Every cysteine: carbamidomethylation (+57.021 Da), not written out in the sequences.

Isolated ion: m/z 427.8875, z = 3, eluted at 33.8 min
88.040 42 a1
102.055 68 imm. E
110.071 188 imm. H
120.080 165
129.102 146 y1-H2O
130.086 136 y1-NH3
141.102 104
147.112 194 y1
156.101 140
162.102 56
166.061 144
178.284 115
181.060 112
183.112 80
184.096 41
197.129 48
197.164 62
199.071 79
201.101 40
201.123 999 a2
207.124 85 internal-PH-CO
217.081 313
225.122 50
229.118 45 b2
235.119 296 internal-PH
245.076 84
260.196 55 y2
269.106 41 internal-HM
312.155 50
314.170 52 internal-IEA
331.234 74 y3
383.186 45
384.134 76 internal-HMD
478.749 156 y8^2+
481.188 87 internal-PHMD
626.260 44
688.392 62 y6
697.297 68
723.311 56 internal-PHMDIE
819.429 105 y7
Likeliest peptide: DIPHMDIEALK
Confidence: very strong
Modified residues: none
Chemical formula: C56H92N14O18S
Calculated mass: 1280.6435 Da
Intensity explained: 62%
Cleavages seen: 7 of 10
Neutral mass: 1280.641 Da
Termini: one end was not made by the enzyme

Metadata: organism=Homo sapiens. Sample details: material: conditioned medium; strain: follower subpopulation. Cleavage enzyme: trypsin. Mass spectrometer Thermo Orbitrap Fusion Lumos Tribrid, fragmentation HCD.